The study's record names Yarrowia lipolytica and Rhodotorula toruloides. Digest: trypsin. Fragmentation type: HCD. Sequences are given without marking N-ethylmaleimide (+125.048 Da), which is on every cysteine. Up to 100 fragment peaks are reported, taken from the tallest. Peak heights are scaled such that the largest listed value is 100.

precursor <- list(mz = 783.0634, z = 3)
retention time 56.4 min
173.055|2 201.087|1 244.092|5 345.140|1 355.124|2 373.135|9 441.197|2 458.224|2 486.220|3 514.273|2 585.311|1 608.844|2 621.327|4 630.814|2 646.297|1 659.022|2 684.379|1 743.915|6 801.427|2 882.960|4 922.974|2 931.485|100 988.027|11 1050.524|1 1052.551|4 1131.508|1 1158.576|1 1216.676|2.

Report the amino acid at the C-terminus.
Arginine, written R.

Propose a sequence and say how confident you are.
1) DGAELPYDNRPPPIQVAPGGQR (0.99)

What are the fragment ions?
[(173.055, "b2"), (201.087, "internal AE"), (244.092, "b3"), (345.140, "a4"), (355.124, "b4-H2O"), (373.135, "b4"), (458.224, "a5"), (486.220, "b5"), (514.273, "y5"), (585.311, "y6"), (608.844, "y12(2+)"), (646.297, "internal PYDNR"), (684.379, "y7"), (743.915, "y14(2+)"), (801.427, "y15(2+)"), (882.960, "y16(2+)"), (922.974, "y17-NH3(2+)"), (931.485, "y17(2+)"), (988.027, "y18(2+)"), (1052.551, "y19(2+)"), (1131.508, "b10"), (1216.676, "y12")]

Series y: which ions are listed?
y5, y6, y7, y12, y14, y15, y16, y17, y18 and y19.

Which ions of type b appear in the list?
b2, b3, b4, b5 and b10.

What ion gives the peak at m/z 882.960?
mz=882.960; ion=y16(2+); description=the last 16 residues (YDNRPPPIQVAPGGQR), charge 2+